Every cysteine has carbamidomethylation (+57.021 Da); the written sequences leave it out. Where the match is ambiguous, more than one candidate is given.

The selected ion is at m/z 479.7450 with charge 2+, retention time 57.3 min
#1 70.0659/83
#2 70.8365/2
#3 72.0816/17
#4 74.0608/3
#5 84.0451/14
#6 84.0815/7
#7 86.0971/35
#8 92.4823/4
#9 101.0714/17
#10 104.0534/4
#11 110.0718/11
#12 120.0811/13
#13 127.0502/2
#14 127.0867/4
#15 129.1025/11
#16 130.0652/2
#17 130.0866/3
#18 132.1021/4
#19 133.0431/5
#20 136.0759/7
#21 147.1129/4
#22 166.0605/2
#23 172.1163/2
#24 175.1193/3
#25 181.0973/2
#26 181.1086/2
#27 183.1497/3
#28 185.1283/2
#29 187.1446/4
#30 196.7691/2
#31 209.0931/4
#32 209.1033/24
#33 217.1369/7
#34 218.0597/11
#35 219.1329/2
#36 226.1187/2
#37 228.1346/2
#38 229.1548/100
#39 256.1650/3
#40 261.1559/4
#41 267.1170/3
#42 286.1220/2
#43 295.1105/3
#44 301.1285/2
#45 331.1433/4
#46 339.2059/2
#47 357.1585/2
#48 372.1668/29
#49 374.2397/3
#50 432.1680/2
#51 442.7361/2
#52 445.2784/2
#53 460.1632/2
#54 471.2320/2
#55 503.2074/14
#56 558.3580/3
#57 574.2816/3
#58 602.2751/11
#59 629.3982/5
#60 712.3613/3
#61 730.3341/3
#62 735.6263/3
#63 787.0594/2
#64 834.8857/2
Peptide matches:
* AHYMVQPL	0.98
Formula: C44H67N11O11S
Calculated mass: 957.4742 Da
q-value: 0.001
Precursor neutral mass: 957.475 Da
Specificity: one end was not made by the enzyme
Explained peaks: 229.1548 (y2), 70.0659 (imm(P)), 86.0971 (imm(L/I)), 372.1668 (b3), 209.1033 (b2), 72.0816 (imm(V)), 101.0714 (imm(Q)), 84.0451 (imm(Q-17)), 503.2074 (b4), 110.0718 (imm(H)), 602.2751 (b5), 136.0759 (imm(Y)), 132.1021 (y1), 104.0534 (imm(M)), 730.3341 (b6), 295.1105 (int. YM), 267.1170 (int. YM-28), 574.2816 (a5), 228.1346 (int. VQ), 357.1585 (b6-17^2), 226.1187 (int. QP), 301.1285 (int. HY), 181.1086 (a2), 471.2320 (precursor-17^2), 432.1680 (int. HYM), 339.2059 (y3-18)

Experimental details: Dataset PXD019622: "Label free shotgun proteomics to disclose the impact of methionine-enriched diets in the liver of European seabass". Taxonomy: Dicentrarchus labrax. The sample: material: liver; time: 85 days of feeding. Digestion protease: trypsin. Instrument = Q Exactive.